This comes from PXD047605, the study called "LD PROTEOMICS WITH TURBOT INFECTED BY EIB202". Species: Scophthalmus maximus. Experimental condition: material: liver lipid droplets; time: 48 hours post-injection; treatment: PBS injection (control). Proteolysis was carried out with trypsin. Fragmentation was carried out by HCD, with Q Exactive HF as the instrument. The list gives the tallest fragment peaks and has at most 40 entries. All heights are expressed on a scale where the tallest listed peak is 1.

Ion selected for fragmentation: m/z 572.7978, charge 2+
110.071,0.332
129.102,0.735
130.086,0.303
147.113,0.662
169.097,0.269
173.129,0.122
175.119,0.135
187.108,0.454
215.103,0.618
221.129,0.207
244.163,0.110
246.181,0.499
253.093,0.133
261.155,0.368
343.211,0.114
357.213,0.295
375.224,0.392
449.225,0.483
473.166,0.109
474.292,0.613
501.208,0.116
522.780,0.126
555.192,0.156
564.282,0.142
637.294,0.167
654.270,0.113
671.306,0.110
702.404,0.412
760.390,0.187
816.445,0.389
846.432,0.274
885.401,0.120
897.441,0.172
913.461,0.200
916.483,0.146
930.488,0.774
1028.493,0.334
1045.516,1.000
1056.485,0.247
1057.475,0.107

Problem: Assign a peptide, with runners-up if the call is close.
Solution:
#1 VDNNEVVEVK - 99%

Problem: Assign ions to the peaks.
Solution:
mz,ion
129.10,y1-H2O+
130.09,y1-NH3+
147.11,y1+
187.11,a2+
215.10,b2+
246.18,y2+
357.21,y3-H2O+
375.22,y3+
473.17,int. DNNE
474.29,y4+
564.28,precursor-NH3++
654.27,b6-NH3+
671.31,b6+
702.40,y6+
816.45,y7+
913.46,y8-NH3+
930.49,y8+
1028.49,y9-NH3+
1045.52,y9+

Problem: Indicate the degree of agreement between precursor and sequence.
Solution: Against the calculated m/z of 572.7959, the error is +3.4 ppm.

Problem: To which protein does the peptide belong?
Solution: Cytochrome P450 3A30-like (LOC118311907, A0A8D3BIJ6), residues 161 to 170 (shared; other genes: 2).

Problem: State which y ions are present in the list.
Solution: y1, y2, y3, y4, y6, y7, y8 and y9.

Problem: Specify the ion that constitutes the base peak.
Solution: The peak at m/z 1045.516 is the ion y9+, which here means the last 9 residues (DNNEVVEVK), charge 1+.